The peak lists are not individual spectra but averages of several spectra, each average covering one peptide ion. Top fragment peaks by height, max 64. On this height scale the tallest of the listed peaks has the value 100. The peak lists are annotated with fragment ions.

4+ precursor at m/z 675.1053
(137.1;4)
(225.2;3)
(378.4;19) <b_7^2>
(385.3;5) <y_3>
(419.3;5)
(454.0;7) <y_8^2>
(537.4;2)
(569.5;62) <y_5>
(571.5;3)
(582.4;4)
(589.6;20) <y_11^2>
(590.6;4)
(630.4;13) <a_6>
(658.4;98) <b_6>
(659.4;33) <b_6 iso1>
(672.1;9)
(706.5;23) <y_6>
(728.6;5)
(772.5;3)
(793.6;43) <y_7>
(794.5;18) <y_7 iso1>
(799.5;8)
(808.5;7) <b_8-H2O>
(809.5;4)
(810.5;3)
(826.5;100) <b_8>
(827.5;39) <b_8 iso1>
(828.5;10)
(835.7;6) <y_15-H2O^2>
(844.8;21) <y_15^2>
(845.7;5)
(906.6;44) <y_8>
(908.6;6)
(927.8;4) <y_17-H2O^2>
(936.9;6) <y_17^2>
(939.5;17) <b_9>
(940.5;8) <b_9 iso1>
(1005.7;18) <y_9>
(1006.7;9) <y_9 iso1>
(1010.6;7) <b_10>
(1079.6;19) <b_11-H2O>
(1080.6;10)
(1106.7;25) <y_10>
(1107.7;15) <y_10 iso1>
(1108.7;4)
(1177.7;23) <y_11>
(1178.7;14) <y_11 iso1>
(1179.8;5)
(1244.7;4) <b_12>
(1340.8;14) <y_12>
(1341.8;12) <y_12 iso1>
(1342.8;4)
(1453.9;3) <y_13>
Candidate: RDADAEPALASFLYATVLSHPSLPR
Estimated confidence: 99%
Formula: C121H189N33O37
Share of listed intensity explained: 88%
Order not fixed by the main ion series: R1-E6, S11-F12, P21-S22, L23-R25

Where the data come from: Sampled organism(s): Zea mays. Spectra were acquired by HCD fragmentation. Fragment masses are of low resolution, good to about 0.5 m/z.